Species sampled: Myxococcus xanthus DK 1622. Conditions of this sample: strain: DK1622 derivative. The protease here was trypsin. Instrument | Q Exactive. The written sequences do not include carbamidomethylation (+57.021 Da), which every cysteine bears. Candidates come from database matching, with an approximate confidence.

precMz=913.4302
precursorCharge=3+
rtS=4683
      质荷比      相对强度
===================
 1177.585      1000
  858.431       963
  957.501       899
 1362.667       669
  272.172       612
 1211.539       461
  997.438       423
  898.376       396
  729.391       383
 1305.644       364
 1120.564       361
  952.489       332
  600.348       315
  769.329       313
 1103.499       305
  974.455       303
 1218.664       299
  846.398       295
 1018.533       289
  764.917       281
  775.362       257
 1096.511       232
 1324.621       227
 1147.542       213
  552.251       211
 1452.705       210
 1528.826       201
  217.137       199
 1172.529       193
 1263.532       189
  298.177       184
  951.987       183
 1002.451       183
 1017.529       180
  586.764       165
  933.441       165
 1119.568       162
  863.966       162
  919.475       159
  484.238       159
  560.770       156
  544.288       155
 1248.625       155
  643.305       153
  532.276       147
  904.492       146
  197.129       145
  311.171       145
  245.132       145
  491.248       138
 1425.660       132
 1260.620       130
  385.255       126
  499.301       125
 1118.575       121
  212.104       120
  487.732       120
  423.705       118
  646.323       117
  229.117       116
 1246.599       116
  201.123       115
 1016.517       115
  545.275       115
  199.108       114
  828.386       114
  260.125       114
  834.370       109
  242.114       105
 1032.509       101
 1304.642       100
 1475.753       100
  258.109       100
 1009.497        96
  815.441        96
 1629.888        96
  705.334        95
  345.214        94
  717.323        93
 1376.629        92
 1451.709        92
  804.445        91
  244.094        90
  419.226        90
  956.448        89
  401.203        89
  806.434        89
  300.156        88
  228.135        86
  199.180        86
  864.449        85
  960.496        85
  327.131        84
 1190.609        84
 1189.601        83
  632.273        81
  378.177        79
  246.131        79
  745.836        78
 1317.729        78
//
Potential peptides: {"TPSFVNEAQECLGGAGYVEETNLPR": 0.95}
Elemental formula: C117H180N32O42S; Precursor error: +1.2 ppm; From protein: Acyl-CoA dehydrogenase (MXAN_7311, Q1CVZ9); Location: 400-424; Neutral mass: 2737.269 Da
Identified fragments: 272.17 [y2]; 385.26 [y3]; 499.30 [y4]; 600.35 [y5]; 729.39 [y6]; 858.43 [y7]; 957.50 [y8]; 1120.56 [y9]; 1177.59 [y10]; 1248.63 [y11]; 1305.64 [y12]; 1362.67 [y13]; 1475.75 [y14]; 199.11 [b2]; 532.28 [b5]; 646.32 [b6]; 775.36 [b7]; 846.40 [b8]; 974.46 [b9]; 1103.50 [b10]; 1263.53 [b11]; 1376.63 [b12]; 828.39 [b8-H2O]; 956.45 [b9-H2O]; 201.12 [int. VE-CO]; 228.14 [int. NL]; 229.12 [int. VE]; 244.09 [int. NE]; 258.11 [int. QE]; 545.28 [int. PSFVN]
Probable second peptide in the scan: GLETTLDVVEGM[Oxidation]QFDR, charge 2, m/z 913.43; its peaks: 300.16 [b3]; 401.20 [b4]; 769.33 [y6]; 898.38 [y7]; 997.44 [y8]; 1096.51 [y9]; 1211.54 [y10]; 1324.62 [y11]; 1425.66 [y12]